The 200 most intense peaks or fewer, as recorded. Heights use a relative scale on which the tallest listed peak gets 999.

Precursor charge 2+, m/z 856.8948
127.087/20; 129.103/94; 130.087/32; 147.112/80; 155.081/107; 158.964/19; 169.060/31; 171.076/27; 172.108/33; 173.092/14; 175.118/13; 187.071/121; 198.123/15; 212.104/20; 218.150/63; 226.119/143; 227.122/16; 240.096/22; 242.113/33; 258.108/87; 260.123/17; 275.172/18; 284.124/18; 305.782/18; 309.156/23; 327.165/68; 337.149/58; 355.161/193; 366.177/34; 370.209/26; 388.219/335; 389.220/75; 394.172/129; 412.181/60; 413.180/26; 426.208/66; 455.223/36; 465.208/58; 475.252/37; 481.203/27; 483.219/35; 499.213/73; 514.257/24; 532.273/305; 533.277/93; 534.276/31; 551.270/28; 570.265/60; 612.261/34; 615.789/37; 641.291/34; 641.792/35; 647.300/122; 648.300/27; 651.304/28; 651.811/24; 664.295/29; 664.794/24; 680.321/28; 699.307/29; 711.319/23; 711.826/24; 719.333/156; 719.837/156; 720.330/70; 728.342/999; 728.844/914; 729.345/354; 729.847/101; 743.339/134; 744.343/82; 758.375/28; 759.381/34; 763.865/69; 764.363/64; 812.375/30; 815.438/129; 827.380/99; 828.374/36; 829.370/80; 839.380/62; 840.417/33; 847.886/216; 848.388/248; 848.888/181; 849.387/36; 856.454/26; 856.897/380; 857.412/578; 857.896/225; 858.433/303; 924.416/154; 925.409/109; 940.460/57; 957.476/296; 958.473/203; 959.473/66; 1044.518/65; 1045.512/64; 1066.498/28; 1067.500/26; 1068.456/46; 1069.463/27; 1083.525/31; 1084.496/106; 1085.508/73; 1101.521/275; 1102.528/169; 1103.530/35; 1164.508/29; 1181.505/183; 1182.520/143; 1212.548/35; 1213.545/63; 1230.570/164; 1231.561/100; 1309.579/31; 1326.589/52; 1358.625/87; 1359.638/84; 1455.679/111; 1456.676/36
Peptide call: EGAPGAEGSPGRDGSP(ox)GAK
Probability: 75%
Precursor neutral mass: 1711.775 Da
Peak annotations: 728.342 [y16++]; 728.844 [y16++ iso1]; 856.897 [prec++]; 729.345 [y16++ iso2]; 388.219 [y4+]; 532.273 [y6+]; 957.476 [y10+]; 1101.521 [y12+]; 848.388 [prec-NH3++]; 847.886 [prec-H2O++]; 958.473 [y10+ iso1]; 355.161 [b4+]; 1181.505 [b13+]; 848.888 [prec-NH3++ iso1]; 1102.528 [y12+ iso1]; 1230.570 [y13+]; 719.333 [y16-H2O++]; 719.837 [y16-H2O++ iso1]; 226.119 [internal-GAP]; 394.172 [b5-H2O+]; 647.300 [y7+]; 187.071 [b2+]; 1455.679 [y16+]; 155.081 [internal-PG]; 1084.496 [y12-NH3+]; 729.847 [y16++ iso3]; 129.103 [y1-H2O+]; 533.277 [y6+ iso1]; 258.108 [b3+]; 1358.625 [y15+]; 1359.638 [y15+ iso1]; 147.112 [y1+]; 389.220 [y4+ iso1]; 499.213 [internal-PGAEGS]; 1085.508 [y12-NH3+ iso1]; 763.865 [y17++]; 327.165 [a4+]; 959.473 [y10+ iso2]; 426.208 [internal-PGRD]; 1044.518 [y11+]; 764.363 [y17++ iso1]; 1213.545 [y13-NH3+]; 218.150 [y2+]; 570.265 [internal-PGRDGS]; 412.181 [b5+]; 465.208 [b6-H2O+]; 337.149 [b4-H2O+]; 940.460 [y10-NH3+]; 615.789 [y13++]; 475.252 [y5+]; 849.387 [prec-NH3++ iso2]; 455.223 [a6+]; 1456.676 [y16+ iso1]; 483.219 [b6+]; 1103.530 [y12+ iso2]; 1212.548 [y13-H2O+]; 612.261 [b7+]; 242.113 [internal-GSP]; 130.087 [y1-NH3+]; 534.276 [y6+ iso2]; 1083.525 [y12-H2O+]; 169.060 [b2-H2O+]; 651.304 [y14++]; 1066.498 [b12+]; 551.270 [y12++]; 171.076 [internal-P(ox)G]; 648.300 [y7+ iso1]; 370.209 [y4-H2O+]; 1067.500 [b12+ iso1]; 413.180 [b5+ iso1]; 514.257 [y6-H2O+]; 651.811 [y14++ iso1]; 240.096 [b3-H2O+]; 127.087 [internal-PG-CO]; 275.172 [y3+]; 227.122 [internal-GAP iso1]

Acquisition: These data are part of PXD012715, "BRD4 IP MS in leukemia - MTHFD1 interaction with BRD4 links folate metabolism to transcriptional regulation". The sample was sourced from Homo sapiens. Experimental condition: material: nuclear extract of leukemia cells; treatment: IgG control pull-down; extract: BRD4 immunopurification, on-bead digest. enzyme=trypsin. Recorded with HCD fragmentation (instrument: Q Exactive).